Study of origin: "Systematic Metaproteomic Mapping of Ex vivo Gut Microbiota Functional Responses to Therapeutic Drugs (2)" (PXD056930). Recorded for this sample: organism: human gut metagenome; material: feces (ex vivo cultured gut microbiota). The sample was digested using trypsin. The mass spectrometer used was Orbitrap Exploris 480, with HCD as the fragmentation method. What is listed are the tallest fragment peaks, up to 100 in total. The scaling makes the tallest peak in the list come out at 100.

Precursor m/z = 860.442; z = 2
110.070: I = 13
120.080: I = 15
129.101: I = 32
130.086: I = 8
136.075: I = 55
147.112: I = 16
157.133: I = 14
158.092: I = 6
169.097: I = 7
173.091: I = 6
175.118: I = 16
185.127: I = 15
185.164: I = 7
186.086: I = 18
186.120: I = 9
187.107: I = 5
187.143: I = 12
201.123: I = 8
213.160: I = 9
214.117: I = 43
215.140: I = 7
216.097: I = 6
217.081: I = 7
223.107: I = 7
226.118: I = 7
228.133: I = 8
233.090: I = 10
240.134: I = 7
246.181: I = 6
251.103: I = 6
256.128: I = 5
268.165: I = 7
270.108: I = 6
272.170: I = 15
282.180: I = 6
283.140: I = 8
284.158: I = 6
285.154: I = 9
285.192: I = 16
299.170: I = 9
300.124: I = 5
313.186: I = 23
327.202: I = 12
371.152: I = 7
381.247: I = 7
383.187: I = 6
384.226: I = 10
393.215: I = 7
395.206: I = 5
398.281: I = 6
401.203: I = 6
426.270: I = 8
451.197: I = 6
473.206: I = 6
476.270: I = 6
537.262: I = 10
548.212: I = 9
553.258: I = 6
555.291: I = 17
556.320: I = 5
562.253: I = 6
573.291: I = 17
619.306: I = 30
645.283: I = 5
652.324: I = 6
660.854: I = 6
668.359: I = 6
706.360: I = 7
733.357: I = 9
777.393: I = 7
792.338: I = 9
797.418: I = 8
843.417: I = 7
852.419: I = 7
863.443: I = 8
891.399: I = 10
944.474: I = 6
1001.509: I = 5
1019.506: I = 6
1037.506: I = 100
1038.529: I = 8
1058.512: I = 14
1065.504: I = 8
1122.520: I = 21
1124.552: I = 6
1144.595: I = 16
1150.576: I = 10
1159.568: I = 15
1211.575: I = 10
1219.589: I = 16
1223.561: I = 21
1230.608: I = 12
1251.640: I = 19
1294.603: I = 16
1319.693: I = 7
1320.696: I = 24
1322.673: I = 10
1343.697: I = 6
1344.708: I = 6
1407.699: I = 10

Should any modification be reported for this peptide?
Yes, oxidation on M16.

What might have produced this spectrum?
GGVVLATGGFGANPEM[+15.9949]VK (99%)

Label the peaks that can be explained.
120.080: imm F
129.101: y1-H2O+
130.086: y1-NH3+
147.112: y1+
186.120: a3+
214.117: b3+
216.097: int TGG
246.181: y2+
283.140: int ANP
285.192: a4+
313.186: b4+
393.215: y3+
426.270: b5+
473.206: int PEM[+15.9949]V
553.258: y11-NH3++
619.306: y5+
733.357: y6+
944.474: y9-CH4SO+
1065.504: y10+
1122.520: y11+
1159.568: y12-CH4SO+
1223.561: y12+
1230.608: y13-CH4SO+
1294.603: y13+
1343.697: y14-CH4SO+
1344.708: y14-CH4SO+ M+1
1407.699: y14+

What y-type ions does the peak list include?
y1, y2, y3, y5, y6, y10, y11, y12, y13 and y14.

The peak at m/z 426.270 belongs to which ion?
m/z 426.270: b5+, the first 5 residues (GGVVL), charge 1+.

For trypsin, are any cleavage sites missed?
No site was missed.